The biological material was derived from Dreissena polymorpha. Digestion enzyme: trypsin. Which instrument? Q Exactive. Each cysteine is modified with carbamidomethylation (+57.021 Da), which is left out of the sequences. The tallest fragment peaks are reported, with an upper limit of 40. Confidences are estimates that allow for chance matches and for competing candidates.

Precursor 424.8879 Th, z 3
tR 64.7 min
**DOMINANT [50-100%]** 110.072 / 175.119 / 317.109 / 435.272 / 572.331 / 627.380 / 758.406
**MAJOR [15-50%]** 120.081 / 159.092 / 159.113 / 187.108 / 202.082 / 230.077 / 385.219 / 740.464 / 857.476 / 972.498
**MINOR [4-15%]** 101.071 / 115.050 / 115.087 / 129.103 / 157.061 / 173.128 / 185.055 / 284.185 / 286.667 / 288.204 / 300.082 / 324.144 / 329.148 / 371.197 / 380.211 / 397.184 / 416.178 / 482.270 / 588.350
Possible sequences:
1) VSNDVWHFLR (99%)
Modified residues: none
Error: +0.6 ppm
Share of listed intensity explained: 73%
Backbone bonds with an ion: 8 of 9
Protein's organism: Dreissena polymorpha
Measured neutral mass: 1271.642 Da
Residues whose order the peaks leave open: V1-S2
Peak assignments:
758.41	y5+
572.33	y4+
317.11	internal SND
110.07	imm H
175.12	y1+
435.27	y3+
159.09	imm W
159.11	a2+
187.11	b2+
202.08	internal SN
230.08	internal ND
120.08	imm F
972.50	y7+
857.48	y6+
288.20	y2+
286.67	y4++
324.14	internal WH
371.20	y5-NH3++
416.18	b4+
329.15	internal NDV